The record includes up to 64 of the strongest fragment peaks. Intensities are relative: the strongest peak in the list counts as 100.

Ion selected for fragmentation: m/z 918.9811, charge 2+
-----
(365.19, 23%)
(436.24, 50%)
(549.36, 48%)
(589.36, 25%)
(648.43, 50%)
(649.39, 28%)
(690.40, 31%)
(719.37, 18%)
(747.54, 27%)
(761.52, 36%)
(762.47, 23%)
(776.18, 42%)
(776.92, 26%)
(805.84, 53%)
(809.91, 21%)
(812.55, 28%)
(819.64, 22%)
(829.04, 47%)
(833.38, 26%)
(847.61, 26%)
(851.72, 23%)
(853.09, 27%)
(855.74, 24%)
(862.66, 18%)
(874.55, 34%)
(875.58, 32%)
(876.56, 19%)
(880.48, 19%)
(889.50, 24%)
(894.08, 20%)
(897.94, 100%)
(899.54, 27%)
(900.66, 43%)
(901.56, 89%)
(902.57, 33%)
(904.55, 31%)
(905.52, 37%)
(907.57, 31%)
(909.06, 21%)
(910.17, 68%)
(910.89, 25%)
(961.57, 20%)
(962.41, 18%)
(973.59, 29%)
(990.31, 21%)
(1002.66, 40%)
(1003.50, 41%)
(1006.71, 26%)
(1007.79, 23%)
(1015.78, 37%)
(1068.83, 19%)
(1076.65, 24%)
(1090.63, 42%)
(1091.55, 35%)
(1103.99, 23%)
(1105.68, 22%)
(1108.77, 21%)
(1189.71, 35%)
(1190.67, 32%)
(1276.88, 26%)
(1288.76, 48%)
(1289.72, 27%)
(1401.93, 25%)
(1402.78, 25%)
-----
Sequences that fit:
* (+43.01)-AIHAIVVENQDVDTAAK - 0.85
* something else - 0.15
Mods: carbamylation on the N-terminus | Elemental formula: C78H129N23O28 | Theoretical neutral mass: 1835.9377 Da | Bond coverage: 9 of 16 | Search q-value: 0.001 | Measured neutral mass: 1835.948 Da
Peaks accounted for:
-----
(365.19, 23%) b_3
(436.24, 50%) b_4
(549.36, 48%) b_5
(589.36, 25%) unknown
(648.43, 50%) b_6
(649.39, 28%) b_6 M+1
(690.40, 31%) unknown
(719.37, 18%) y_7
(747.54, 27%) b_7
(761.52, 36%) unknown
(762.47, 23%) unknown
(776.18, 42%) unknown
(776.92, 26%) unknown
(805.84, 53%) y_15(2+)
(809.91, 21%) unknown
(812.55, 28%) unknown
(819.64, 22%) unknown
(829.04, 47%) unknown
(833.38, 26%) unknown
(847.61, 26%) y_8
(851.72, 23%) unknown
(853.09, 27%) unknown
(855.74, 24%) unknown
(862.66, 18%) unknown
(874.55, 34%) unknown
(875.58, 32%) unknown
(876.56, 19%) unknown
(880.48, 19%) unknown
(889.50, 24%) unknown
(894.08, 20%) unknown
(897.94, 100%) unknown
(899.54, 27%) unknown
(900.66, 43%) unknown
(901.56, 89%) unknown
(902.57, 33%) unknown
(904.55, 31%) unknown
(905.52, 37%) unknown
(907.57, 31%) unknown
(909.06, 21%) unknown
(910.17, 68%) precursor-H2O(2+)
(910.89, 25%) precursor-NH3(2+)
(961.57, 20%) y_9
(962.41, 18%) unknown
(973.59, 29%) b_9-NH3
(990.31, 21%) unknown
(1002.66, 40%) unknown
(1003.50, 41%) unknown
(1006.71, 26%) unknown
(1007.79, 23%) unknown
(1015.78, 37%) unknown
(1068.83, 19%) unknown
(1076.65, 24%) unknown
(1090.63, 42%) y_10
(1091.55, 35%) y_10 M+1
(1103.99, 23%) unknown
(1105.68, 22%) unknown
(1108.77, 21%) unknown
(1189.71, 35%) y_11
(1190.67, 32%) y_11 M+1
(1276.88, 26%) unknown
(1288.76, 48%) y_12
(1289.72, 27%) y_12 M+1
(1401.93, 25%) y_13
(1402.78, 25%) y_13 M+1
-----

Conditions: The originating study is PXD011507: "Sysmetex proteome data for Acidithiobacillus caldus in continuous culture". The sample analysed here came from Acidithiobacillus caldus. Acetone-precipitated proteins dissolved in urea/thiourea, reduced with DTT, alkylated with iodoacetamide, digested with LysC then trypsin, desalted on STAGE tips; nano-LC with a 180 min gradient, Orbitrap MS/MS, positive mode, data-dependent acquisition. Experimental condition: strain: DSM 8584; genome: GCF_000175575.2; setting: axenic continuous culture, 38 °C; medium: Mackintosh basal salt medium with 5 mM potassium tetrathionate, pH 2.0. The digest was prepared with trypsin. Instrument and fragmentation method: LTQ Orbitrap Elite, CID. Expect fragment mass errors of up to 0.5 m/z.